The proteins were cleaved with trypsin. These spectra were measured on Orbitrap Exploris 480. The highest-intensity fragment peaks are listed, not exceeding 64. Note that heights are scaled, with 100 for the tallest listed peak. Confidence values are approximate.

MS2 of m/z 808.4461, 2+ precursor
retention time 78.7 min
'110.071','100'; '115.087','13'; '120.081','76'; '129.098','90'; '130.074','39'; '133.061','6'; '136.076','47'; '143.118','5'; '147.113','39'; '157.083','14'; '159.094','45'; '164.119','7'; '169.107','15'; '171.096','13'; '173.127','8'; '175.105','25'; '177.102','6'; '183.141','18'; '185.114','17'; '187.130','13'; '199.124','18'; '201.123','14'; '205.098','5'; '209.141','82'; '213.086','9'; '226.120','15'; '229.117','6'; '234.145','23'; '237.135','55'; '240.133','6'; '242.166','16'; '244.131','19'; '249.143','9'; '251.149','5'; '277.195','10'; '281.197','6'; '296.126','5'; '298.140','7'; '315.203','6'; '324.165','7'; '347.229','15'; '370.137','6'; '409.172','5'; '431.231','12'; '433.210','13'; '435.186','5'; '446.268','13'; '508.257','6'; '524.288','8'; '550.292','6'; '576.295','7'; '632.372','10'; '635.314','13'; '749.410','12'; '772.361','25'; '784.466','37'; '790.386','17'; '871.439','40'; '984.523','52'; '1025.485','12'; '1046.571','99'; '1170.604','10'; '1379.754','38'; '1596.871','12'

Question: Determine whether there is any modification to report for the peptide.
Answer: No.

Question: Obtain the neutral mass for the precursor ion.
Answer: 1614.878 Da, from (m/z − 1.00728) × 2.

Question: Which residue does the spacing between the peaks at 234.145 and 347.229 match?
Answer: The spacing of 113.084 matches leucine or isoleucine (L/I), whose residue mass is 113.084.

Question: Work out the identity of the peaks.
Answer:
147.113  y1
234.145  y2
347.229  y3
632.372  y5
1379.754  y12
237.135  b2
324.165  b3
772.361  b7
871.439  b8
984.523  b9
1170.604  b10
209.141  a2
173.127  int. IS-CO
201.123  int. IS
229.117  int. DL
110.071  immonium H
136.076  immonium Y
159.094  immonium W

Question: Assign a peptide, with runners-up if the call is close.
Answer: HVSYDLGVLWVISK (prob. 99%)

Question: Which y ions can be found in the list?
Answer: y1, y2, y3, y5 and y12.